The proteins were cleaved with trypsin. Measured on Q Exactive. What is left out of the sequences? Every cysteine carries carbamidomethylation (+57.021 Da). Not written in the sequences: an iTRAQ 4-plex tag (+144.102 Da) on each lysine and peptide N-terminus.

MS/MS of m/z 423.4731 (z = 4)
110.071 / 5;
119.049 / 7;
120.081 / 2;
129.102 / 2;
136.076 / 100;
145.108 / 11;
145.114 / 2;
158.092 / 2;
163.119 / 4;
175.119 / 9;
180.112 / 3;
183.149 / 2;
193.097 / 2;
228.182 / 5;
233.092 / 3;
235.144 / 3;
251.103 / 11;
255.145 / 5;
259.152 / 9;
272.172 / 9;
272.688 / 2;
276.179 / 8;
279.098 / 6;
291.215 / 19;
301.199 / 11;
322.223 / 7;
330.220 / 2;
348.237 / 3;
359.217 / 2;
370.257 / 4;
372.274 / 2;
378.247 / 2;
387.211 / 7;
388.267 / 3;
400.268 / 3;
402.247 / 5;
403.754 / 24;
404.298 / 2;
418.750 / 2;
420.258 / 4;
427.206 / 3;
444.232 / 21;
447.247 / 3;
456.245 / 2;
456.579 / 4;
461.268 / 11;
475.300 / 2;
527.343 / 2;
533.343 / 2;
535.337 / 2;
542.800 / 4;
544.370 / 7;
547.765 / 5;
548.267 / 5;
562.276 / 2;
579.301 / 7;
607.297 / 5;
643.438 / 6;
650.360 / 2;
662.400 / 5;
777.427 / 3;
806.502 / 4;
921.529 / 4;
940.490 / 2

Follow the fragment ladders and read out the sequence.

Precursor m/z 423.4731, charge 4+, neutral mass 1689.863 Da.

Reading the y ions from the C-terminus, with water plus a proton (19.018) as the start:
y1 175.119: +156.101 = R
y2 272.172: +97.053 = P
y3 544.370: +272.198 = K(+144.10)
y4 643.438: +99.068 = V
y5 806.502: +163.064 = Y
y6 921.529: +115.027 = D
How far from the last y ion to MH+? 769.34 = residues left unassigned

b series read N-terminus first; origin at a proton (1.007):
b1 259.152: +258.145 = N with the terminal +144.10
b2 387.211: +128.059 = Q
b3 444.232: +57.021 = G
b4 607.297: +163.065 = Y

Across the two ladders, b 607.297 to the complement of y 921.529: 163.05 = Y

The peptide that matches is NQGYYDYVKPR, with a calculated mass of 1689.872 Da.

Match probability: 0.99
Peak labels: 136.076 [immonium Y] | 145.108 [whole tag] | 158.092 [y1-NH3+] | 175.119 [y1+] | 251.103 [int YD-CO] | 255.145 [y2-NH3+] | 259.152 [b1+] | 272.172 [y2+] | 272.688 [y3++] | 279.098 [int YD] | 322.223 [y4++] | 359.217 [a2+] | 370.257 [int KP] | 372.274 [int VK] | 387.211 [b2+] | 403.754 [y5++] | 427.206 [b3-NH3+] | 444.232 [b3+] | 461.268 [y6++] | 527.343 [y3-NH3+] | 535.337 [int YVK] | 542.800 [y7++] | 544.370 [y3+] | 579.301 [a4+] | 607.297 [b4+] | 643.438 [y4+] | 650.360 [int DYVK] | 806.502 [y5+] | 921.529 [y6+]